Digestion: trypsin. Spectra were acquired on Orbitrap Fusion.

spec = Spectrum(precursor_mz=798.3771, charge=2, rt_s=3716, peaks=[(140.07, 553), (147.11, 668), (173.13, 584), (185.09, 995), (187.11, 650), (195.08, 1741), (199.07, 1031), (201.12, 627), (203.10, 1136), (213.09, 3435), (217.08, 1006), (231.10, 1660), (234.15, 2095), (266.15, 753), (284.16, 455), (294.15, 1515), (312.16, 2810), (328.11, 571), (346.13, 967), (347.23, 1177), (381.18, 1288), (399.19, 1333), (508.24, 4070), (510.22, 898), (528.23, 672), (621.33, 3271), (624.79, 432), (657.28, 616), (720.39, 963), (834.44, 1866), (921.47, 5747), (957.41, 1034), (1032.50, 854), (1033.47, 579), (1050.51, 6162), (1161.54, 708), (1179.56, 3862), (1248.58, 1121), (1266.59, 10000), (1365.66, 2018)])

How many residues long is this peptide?
Peptide length = 14 residues.

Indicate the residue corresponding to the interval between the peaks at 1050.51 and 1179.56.
Difference 129.05, in line with glutamate (E) (residue mass 129.04).

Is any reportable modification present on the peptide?
Yes (carboxymethylation on C11).

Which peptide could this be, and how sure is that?
ETVSEESNVLC[+58.0055]LSK - 0.99

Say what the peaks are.
y11 = 1266.59, y9 = 1050.51, y8 = 921.47, y4 = 508.24, y10 = 1179.56, b2-H2O = 213.09, y5 = 621.33, b3-H2O = 312.16, y2 = 234.15, y12 = 1365.66, y7 = 834.44, b2 = 231.10, b4-H2O = 399.19, y3 = 347.23, a2 = 203.10, y11-H2O = 1248.58, b9-H2O = 957.41, int SE-H2O = 199.07, int SE = 217.08, int SEE = 346.13, y6 = 720.39, y9-H2O = 1032.50, y10-H2O = 1161.54, b5-H2O = 528.23, y1 = 147.11, int VS = 187.11, int TV = 201.12, b6-H2O = 657.28, int TV-CO = 173.13, int SEE-H2O = 328.11, y11-H2O²⁺ = 624.79

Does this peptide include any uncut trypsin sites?
None.